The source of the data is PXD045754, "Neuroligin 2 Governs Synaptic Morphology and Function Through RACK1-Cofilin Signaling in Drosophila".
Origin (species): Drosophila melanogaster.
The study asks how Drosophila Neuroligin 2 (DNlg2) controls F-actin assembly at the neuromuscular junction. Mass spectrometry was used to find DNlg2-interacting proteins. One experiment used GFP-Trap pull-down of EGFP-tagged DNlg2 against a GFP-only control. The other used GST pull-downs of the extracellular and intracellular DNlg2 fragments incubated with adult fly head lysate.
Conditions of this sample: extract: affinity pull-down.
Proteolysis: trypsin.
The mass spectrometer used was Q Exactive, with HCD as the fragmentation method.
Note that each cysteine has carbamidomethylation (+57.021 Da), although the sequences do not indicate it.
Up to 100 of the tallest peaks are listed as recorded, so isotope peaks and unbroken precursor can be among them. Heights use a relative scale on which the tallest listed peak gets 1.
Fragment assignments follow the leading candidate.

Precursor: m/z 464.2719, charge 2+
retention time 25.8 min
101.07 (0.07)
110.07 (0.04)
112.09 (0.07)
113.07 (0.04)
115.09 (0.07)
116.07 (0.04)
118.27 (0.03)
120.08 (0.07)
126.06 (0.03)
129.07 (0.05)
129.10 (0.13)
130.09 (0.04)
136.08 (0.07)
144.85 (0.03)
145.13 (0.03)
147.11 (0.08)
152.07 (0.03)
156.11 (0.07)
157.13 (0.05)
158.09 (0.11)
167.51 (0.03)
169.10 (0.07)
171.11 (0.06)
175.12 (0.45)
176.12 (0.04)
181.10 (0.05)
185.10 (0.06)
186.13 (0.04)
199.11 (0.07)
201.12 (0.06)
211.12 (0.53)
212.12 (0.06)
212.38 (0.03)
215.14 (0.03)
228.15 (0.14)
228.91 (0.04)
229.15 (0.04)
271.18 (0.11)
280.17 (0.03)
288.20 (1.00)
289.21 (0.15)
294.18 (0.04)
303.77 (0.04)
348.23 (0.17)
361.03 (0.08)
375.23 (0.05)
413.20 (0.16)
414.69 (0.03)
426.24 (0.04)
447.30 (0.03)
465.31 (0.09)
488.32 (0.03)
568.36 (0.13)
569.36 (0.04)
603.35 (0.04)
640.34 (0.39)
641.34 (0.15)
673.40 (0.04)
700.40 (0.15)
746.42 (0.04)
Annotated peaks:
  175.12 y1
  288.20 y2
  603.35 y5
  700.40 y6
  228.15 b2
  426.24 b4
  640.34 b6
  158.09 y1-NH3
  271.18 y2-NH3
  211.12 b2-NH3
  171.11 internal PT-CO
  181.10 internal PT-H2O
  199.11 internal PT
  201.12 internal TV
  413.20 internal PTVD
  112.09 Imm-R-NH3
  176.12 y1 M+1
  212.12 b2-NH3 M+1
  289.21 y2 M+1
Top candidate: ARPTVDIR (0.95)
PTMs: none | Elemental formula: C39H70N14O12 | Calculated mass: 926.5298 Da | Precursor mass error: -0.6 ppm | Bond coverage: 5 of 7 | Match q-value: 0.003